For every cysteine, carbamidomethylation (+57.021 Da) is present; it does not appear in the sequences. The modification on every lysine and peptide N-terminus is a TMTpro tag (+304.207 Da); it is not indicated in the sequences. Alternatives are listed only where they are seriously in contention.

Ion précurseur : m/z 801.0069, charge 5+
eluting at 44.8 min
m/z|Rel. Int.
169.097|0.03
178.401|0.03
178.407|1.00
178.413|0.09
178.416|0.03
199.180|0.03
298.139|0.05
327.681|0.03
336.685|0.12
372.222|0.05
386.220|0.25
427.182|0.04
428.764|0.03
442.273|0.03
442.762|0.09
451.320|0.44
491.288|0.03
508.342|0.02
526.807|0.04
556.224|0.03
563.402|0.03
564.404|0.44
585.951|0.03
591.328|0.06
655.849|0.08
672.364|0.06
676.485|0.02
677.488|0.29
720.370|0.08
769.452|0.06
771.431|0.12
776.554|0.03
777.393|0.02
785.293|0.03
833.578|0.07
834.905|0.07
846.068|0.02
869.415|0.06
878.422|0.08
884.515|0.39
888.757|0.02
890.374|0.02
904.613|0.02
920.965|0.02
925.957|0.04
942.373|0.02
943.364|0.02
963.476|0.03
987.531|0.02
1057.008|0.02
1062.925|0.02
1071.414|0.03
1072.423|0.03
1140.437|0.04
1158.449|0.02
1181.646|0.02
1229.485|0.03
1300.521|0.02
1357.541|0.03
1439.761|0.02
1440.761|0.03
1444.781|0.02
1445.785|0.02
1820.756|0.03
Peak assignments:
* 451.320 = y1
* 564.404 = y2
* 677.488 = y3
* 776.554 = y4
* 833.578 = y5
* 904.613 = y6
* 442.273 = b1
* 672.364 = b3
* 336.685 = b3(2+)
* 771.431 = b4
* 386.220 = b4(2+)
* 884.515 = b5
* 442.762 = b5(2+)
* 491.288 = b6(2+)
* 526.807 = b7(2+)
* 1181.646 = b8
* 591.328 = b8(2+)
* 655.849 = b9(2+)
* 720.370 = b10(2+)
* 777.393 = b11(2+)
* 834.905 = b12(2+)
* 878.422 = b13(2+)
* 963.476 = b15(2+)
* 327.681 = b3-H2O(2+)
* 869.415 = b13-H2O(2+)
* 925.957 = b14-H2O(2+)
* 169.097 = int. PA
* 298.139 = int. PAE
* 427.182 = int. PAEE
* 556.224 = int. PAEEE
Likeliest peptide: HTEVLPAEEENDSLGADGTHGAGAM(ox)ESAAGVLIK - 0.99
PTMs: oxidation on M25
Calculated mass: 3999.9981 Da
Intensity explained: 61%
Bond coverage: 19 of 33
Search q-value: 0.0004
Source protein: Enhancer of mRNA-decapping protein 4 (EDC4, Q6P2E9)
Stretches of unproven order: T2-E3, L14-G15, A16-A28

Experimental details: In terms of species, the sample is from Homo sapiens. Recorded for this sample: strain: HCT116; material: cell lysate; extract: soluble fraction after 48-58 °C heat gradient; multiplexed treatments: water control, O-acetyl-ADP-ribose, ADP-ribose, nicotinamide, NAD, AMP (1 mM each). enzyme=trypsin. Instrument and fragmentation method: Orbitrap Fusion Lumos, HCD.